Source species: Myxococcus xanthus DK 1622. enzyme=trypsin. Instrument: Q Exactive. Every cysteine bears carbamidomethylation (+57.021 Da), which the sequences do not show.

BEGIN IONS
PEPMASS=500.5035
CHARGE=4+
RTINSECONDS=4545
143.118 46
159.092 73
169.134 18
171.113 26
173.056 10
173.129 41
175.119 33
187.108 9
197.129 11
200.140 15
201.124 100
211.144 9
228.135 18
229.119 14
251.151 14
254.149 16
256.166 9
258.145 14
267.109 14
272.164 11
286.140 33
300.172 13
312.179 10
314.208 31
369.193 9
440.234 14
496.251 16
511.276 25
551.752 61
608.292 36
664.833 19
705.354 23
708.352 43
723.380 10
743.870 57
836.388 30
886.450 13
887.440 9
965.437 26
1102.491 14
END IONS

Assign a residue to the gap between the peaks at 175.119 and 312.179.
The gap comes to 137.060. The residue that fits is histidine (H), residue mass 137.059.

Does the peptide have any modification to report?
No.

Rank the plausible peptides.
GGIDGLASLLHEMGHAQHR
Est. probability: 99%

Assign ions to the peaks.
143.118 -> internal GI-CO, 171.113 -> internal GI, 173.056 -> internal DG, 173.129 -> internal SL-CO, 175.119 -> y(1), 200.140 -> a(3), 201.124 -> internal SL, 228.135 -> b(3), 229.119 -> internal ID, 251.151 -> internal LH, 267.109 -> internal HE, 286.140 -> internal GID, 312.179 -> y(2), 314.208 -> internal SLL, 440.234 -> y(3), 496.251 -> y(13)^3+, 511.276 -> y(4), 551.752 -> y(9)^2+, 608.292 -> y(10)^2+, 664.833 -> y(11)^2+, 705.354 -> y(6), 708.352 -> y(12)^2+, 743.870 -> y(13)^2+, 836.388 -> y(7), 886.450 -> y(16)^2+, 965.437 -> y(8), 1102.491 -> y(9)

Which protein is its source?
Peptidase M3 (MXAN_1420, Q1DCE6), residues 339 to 357.

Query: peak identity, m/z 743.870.
m/z 743.870 corresponds to y(13)^2+, i.e. the last 13 residues (ASLLHEMGHAQHR), charge 2+.

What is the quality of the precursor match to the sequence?
Calc. m/z 500.5036, error -0.2 ppm.

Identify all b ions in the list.
b3.